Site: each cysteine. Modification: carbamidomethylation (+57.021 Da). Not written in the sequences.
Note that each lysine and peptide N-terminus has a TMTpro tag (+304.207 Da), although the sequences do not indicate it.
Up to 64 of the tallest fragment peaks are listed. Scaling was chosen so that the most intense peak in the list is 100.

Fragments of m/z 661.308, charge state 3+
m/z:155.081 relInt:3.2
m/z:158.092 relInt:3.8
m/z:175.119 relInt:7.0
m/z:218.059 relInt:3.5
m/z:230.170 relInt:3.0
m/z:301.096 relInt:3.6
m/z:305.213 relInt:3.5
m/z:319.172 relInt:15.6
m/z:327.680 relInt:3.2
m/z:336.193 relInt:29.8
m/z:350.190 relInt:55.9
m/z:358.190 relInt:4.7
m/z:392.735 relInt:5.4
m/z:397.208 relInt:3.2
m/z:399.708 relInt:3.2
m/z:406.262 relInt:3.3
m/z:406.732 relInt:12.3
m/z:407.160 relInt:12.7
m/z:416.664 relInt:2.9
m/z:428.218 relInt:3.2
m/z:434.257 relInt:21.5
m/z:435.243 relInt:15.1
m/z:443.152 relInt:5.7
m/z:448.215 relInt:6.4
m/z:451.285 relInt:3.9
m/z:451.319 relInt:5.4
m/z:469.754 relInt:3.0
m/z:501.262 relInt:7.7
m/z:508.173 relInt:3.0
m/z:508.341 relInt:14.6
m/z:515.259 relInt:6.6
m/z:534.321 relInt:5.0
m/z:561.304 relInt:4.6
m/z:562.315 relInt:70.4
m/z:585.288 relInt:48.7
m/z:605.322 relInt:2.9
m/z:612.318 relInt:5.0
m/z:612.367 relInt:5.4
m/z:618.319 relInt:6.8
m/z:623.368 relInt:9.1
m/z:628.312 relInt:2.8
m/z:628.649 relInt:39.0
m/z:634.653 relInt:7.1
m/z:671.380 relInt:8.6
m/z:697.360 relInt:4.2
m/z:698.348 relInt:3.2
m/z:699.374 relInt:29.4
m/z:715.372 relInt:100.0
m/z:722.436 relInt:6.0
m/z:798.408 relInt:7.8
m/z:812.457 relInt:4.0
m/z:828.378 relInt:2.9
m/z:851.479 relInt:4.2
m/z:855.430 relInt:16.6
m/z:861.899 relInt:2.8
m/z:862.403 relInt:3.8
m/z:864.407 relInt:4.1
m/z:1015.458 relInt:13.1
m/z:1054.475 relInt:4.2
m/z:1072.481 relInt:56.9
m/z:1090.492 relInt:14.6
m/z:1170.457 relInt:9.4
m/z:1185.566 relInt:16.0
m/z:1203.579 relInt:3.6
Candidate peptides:
- EQHLGCGT[+79.9663]PGLEGSR: confident, 99%
Mods: phosphorylation on T8
Monoisotopic mass: 1980.9049 Da
Cleavages seen: 11 of 14
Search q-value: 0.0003
Source protein: Histone-lysine N-methyltransferase 2D (KMT2D, O14686)
Position in protein: 1904-1918
Neutral mass: 1980.902 Da
Peak identities: 155.08 is internal PG, 158.09 is y1-NH3, 175.12 is y1, 218.06 is internal GC, 305.21 is whole tag, 319.17 is y3, 350.19 is b3++, 358.19 is y7++, 397.21 is internal PGLE, 399.71 is y8-H3PO4++, 406.26 is a1, 406.73 is b4++, 428.22 is y9-H3PO4++, 434.26 is b1, 435.24 is b5++, 448.22 is y4, 515.26 is b6++, 534.32 is a2, 562.32 is b2, 585.29 is b8-H3PO4++, 618.32 is y6, 628.65 is precursor-H3PO4+++, 671.38 is a3, 697.36 is y7-H2O, 698.35 is y7-NH3, 699.37 is b3, 715.37 is y7, 798.41 is y8-H3PO4, 812.46 is b4, 855.43 is y9-H3PO4, 1015.46 is y10-H3PO4, 1072.48 is y11-H3PO4, 1170.46 is y11, 1185.57 is y12-H3PO4

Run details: The sample material stems from Homo sapiens. Digestion: trypsin. Note that the data were acquired on Orbitrap Ascend with HCD fragmentation.